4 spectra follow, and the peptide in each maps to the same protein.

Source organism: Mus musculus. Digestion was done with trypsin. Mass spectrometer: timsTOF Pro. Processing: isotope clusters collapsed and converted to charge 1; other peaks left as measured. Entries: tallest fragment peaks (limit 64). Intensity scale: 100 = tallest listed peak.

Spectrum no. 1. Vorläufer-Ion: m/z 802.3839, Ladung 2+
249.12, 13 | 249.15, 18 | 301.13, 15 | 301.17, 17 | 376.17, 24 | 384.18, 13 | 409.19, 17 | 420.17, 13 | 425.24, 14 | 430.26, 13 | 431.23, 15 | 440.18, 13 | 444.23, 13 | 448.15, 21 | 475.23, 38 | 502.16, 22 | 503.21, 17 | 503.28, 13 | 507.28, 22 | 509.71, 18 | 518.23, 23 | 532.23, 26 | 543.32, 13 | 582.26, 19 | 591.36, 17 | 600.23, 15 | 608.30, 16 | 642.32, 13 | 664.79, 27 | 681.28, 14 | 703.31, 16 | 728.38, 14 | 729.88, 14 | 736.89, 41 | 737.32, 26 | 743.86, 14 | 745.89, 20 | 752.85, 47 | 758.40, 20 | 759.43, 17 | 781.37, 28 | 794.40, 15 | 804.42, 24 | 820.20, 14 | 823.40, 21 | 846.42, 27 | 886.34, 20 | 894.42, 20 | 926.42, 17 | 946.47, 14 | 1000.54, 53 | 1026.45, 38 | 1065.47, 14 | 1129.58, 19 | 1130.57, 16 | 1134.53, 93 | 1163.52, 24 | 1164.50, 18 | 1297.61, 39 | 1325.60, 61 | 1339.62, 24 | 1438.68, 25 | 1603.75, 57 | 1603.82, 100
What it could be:
#1 VPMIHNMAMHYLF | 99%
Fragment matches:
249.12, 13 ? | 249.15, 18 ? | 301.13, 15 ? | 301.17, 17 ? | 376.17, 24 ? | 384.18, 13 ? | 409.19, 17 ? | 420.17, 13 ? | 425.24, 14 ? | 430.26, 13 ? | 431.23, 15 ? | 440.18, 13 ? | 444.23, 13 ? | 448.15, 21 ? | 475.23, 38 ? | 502.16, 22 ? | 503.21, 17 ? | 503.28, 13 ? | 507.28, 22 ? | 509.71, 18 ? | 518.23, 23 ? | 532.23, 26 ? | 543.32, 13 ? | 582.26, 19 y(9)++ | 591.36, 17 ? | 600.23, 15 ? | 608.30, 16 ? | 642.32, 13 ? | 664.79, 27 ? | 681.28, 14 ? | 703.31, 16 ? | 728.38, 14 ? | 729.88, 14 ? | 736.89, 41 ? | 737.32, 26 ? | 743.86, 14 ? | 745.89, 20 ? | 752.85, 47 y(12)++ | 758.40, 20 ? | 759.43, 17 ? | 781.37, 28 y(6) | 794.40, 15 ? | 804.42, 24 ? | 820.20, 14 ? | 823.40, 21 b(7) | 846.42, 27 ? | 886.34, 20 ? | 894.42, 20 b(8) | 926.42, 17 ? | 946.47, 14 ? | 1000.54, 53 ? | 1026.45, 38 y(8) | 1065.47, 14 ? | 1129.58, 19 ? | 1130.57, 16 ? | 1134.53, 93 ? | 1163.52, 24 y(9) | 1164.50, 18 ? | 1297.61, 39 ? | 1325.60, 61 b(11) | 1339.62, 24 ? | 1438.68, 25 b(12) | 1603.75, 57 precursor | 1603.82, 100 ?

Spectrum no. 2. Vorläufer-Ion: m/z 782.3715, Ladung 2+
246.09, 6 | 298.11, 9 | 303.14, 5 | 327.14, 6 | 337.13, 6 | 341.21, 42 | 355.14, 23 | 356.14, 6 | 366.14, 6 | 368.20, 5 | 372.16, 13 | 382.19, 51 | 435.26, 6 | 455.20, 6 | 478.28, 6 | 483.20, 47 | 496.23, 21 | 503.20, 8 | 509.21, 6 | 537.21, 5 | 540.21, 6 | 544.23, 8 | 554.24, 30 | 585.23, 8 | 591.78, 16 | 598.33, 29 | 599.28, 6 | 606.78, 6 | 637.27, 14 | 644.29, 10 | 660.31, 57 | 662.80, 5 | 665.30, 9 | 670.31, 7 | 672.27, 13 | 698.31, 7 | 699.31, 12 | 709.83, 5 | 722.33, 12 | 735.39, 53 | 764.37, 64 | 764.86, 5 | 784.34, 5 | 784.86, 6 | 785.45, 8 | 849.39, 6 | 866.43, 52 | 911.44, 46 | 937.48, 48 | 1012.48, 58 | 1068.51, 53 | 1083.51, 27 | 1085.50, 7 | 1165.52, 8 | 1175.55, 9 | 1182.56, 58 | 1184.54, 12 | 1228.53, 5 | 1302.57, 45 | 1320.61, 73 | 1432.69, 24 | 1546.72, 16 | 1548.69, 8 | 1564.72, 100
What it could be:
#1 MIHNMAMHYLFR | 99%
Fragment matches:
246.09, 6 ? | 298.11, 9 ? | 303.14, 5 ? | 327.14, 6 ? | 337.13, 6 ? | 341.21, 42 ? | 355.14, 23 ? | 356.14, 6 ? | 366.14, 6 ? | 368.20, 5 ? | 372.16, 13 ? | 382.19, 51 b(3) | 435.26, 6 ? | 455.20, 6 ? | 478.28, 6 ? | 483.20, 47 ? | 496.23, 21 b(4) | 503.20, 8 int AMHY | 509.21, 6 ? | 537.21, 5 ? | 540.21, 6 ? | 544.23, 8 ? | 554.24, 30 ? | 585.23, 8 ? | 591.78, 16 y(9)++ | 598.33, 29 y(4) | 599.28, 6 ? | 606.78, 6 ? | 637.27, 14 ? | 644.29, 10 ? | 660.31, 57 y(10)++ | 662.80, 5 ? | 665.30, 9 ? | 670.31, 7 a(6) | 672.27, 13 ? | 698.31, 7 b(6) | 699.31, 12 ? | 709.83, 5 ? | 722.33, 12 ? | 735.39, 53 y(5) | 764.37, 64 ? | 764.86, 5 ? | 784.34, 5 ? | 784.86, 6 ? | 785.45, 8 ? | 849.39, 6 y(6)-NH3 | 866.43, 52 y(6) | 911.44, 46 ? | 937.48, 48 y(7) | 1012.48, 58 ? | 1068.51, 53 y(8) | 1083.51, 27 ? | 1085.50, 7 ? | 1165.52, 8 y(9)-NH3 | 1175.55, 9 ? | 1182.56, 58 y(9) | 1184.54, 12 ? | 1228.53, 5 ? | 1302.57, 45 y(10)-NH3 | 1320.61, 73 ? | 1432.69, 24 y(11) | 1546.72, 16 ? | 1548.69, 8 ? | 1564.72, 100 ?

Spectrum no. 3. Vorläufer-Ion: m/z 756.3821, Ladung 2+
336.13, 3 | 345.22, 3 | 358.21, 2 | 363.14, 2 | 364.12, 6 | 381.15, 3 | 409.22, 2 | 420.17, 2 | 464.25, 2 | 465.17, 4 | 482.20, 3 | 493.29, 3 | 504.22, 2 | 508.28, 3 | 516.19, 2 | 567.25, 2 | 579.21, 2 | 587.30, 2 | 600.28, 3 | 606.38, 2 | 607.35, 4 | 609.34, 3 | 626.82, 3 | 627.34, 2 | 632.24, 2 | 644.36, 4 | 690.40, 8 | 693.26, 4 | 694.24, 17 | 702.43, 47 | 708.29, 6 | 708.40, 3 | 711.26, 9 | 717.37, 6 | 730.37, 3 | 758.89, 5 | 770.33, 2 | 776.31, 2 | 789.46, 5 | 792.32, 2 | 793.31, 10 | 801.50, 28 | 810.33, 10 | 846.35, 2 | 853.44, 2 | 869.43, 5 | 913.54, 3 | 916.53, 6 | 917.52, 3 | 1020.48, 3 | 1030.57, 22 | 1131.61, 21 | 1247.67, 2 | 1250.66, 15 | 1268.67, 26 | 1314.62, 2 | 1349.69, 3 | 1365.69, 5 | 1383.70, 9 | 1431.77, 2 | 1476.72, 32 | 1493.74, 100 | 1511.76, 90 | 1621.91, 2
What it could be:
#1 QDHTNDVPLFLGR | 99%
Fragment matches:
336.13, 3 ? | 345.22, 3 y(3) | 358.21, 2 ? | 363.14, 2 b(3)-H2O | 364.12, 6 b(3)-NH3 | 381.15, 3 b(3) | 409.22, 2 ? | 420.17, 2 ? | 464.25, 2 ? | 465.17, 4 b(4)-NH3 | 482.20, 3 b(4) | 493.29, 3 ? | 504.22, 2 ? | 508.28, 3 ? | 516.19, 2 ? | 567.25, 2 ? | 579.21, 2 b(5)-NH3 | 587.30, 2 ? | 600.28, 3 ? | 606.38, 2 ? | 607.35, 4 ? | 609.34, 3 ? | 626.82, 3 ? | 627.34, 2 ? | 632.24, 2 ? | 644.36, 4 ? | 690.40, 8 ? | 693.26, 4 b(6)-H2O | 694.24, 17 b(6)-NH3 | 702.43, 47 y(6) | 708.29, 6 ? | 708.40, 3 ? | 711.26, 9 b(6) | 717.37, 6 ? | 730.37, 3 ? | 758.89, 5 ? | 770.33, 2 ? | 776.31, 2 ? | 789.46, 5 ? | 792.32, 2 b(7)-H2O | 793.31, 10 b(7)-NH3 | 801.50, 28 y(7) | 810.33, 10 b(7) | 846.35, 2 ? | 853.44, 2 ? | 869.43, 5 ? | 913.54, 3 ? | 916.53, 6 y(8) | 917.52, 3 ? | 1020.48, 3 b(9) | 1030.57, 22 y(9) | 1131.61, 21 y(10) | 1247.67, 2 ? | 1250.66, 15 y(11)-H2O | 1268.67, 26 y(11) | 1314.62, 2 ? | 1349.69, 3 ? | 1365.69, 5 y(12)-H2O | 1383.70, 9 y(12) | 1431.77, 2 ? | 1476.72, 32 ? | 1493.74, 100 ? | 1511.76, 90 precursor | 1621.91, 2 ?

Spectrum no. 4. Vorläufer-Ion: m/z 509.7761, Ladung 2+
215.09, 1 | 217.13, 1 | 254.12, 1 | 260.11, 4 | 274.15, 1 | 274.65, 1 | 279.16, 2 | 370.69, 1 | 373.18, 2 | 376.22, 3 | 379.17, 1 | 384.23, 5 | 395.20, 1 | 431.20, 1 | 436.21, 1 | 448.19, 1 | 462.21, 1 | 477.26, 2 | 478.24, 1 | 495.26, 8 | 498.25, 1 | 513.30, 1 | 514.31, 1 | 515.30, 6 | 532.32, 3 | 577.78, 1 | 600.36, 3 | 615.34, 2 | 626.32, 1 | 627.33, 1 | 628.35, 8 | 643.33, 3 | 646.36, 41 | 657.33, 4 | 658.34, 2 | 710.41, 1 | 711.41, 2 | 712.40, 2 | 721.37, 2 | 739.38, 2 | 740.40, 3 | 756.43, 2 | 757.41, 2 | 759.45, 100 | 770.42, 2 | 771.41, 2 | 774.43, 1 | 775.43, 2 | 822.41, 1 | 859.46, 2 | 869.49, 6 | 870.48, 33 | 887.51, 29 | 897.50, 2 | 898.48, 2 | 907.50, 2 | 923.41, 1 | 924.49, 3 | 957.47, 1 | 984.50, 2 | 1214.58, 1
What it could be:
#1 MQLNRPFL | 99%
Fragment matches:
215.09, 1 ? | 217.13, 1 ? | 254.12, 1 ? | 260.11, 4 b(2) | 274.15, 1 ? | 274.65, 1 ? | 279.16, 2 ? | 370.69, 1 ? | 373.18, 2 b(3) | 376.22, 3 y(3) | 379.17, 1 ? | 384.23, 5 int LNR | 395.20, 1 ? | 431.20, 1 ? | 436.21, 1 ? | 448.19, 1 ? | 462.21, 1 ? | 477.26, 2 ? | 478.24, 1 ? | 495.26, 8 ? | 498.25, 1 ? | 513.30, 1 ? | 514.31, 1 y(4)-H2O | 515.30, 6 y(4)-NH3 | 532.32, 3 y(4) | 577.78, 1 ? | 600.36, 3 ? | 615.34, 2 a(5) | 626.32, 1 b(5)-NH3 | 627.33, 1 ? | 628.35, 8 ? | 643.33, 3 b(5) | 646.36, 41 y(5) | 657.33, 4 ? | 658.34, 2 ? | 710.41, 1 ? | 711.41, 2 ? | 712.40, 2 a(6) | 721.37, 2 ? | 739.38, 2 ? | 740.40, 3 b(6) | 756.43, 2 ? | 757.41, 2 ? | 759.45, 100 y(6) | 770.42, 2 ? | 771.41, 2 ? | 774.43, 1 ? | 775.43, 2 ? | 822.41, 1 ? | 859.46, 2 ? | 869.49, 6 ? | 870.48, 33 y(7)-NH3 | 887.51, 29 y(7) | 897.50, 2 ? | 898.48, 2 ? | 907.50, 2 ? | 923.41, 1 ? | 924.49, 3 ? | 957.47, 1 ? | 984.50, 2 ? | 1214.58, 1 ?

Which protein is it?
Alpha-1-antitrypsin 1-6 (Serpina1f, Q9DCQ7).

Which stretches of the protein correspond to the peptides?
VPMIHNMAMHYLF (236-248), MIHNMAMHYLFR (238-249), MQLNRPFL (382-389), QDHTNDVPLFLGR (393-405).

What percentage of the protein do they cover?
Out of 411 residues, 35; that is 9%.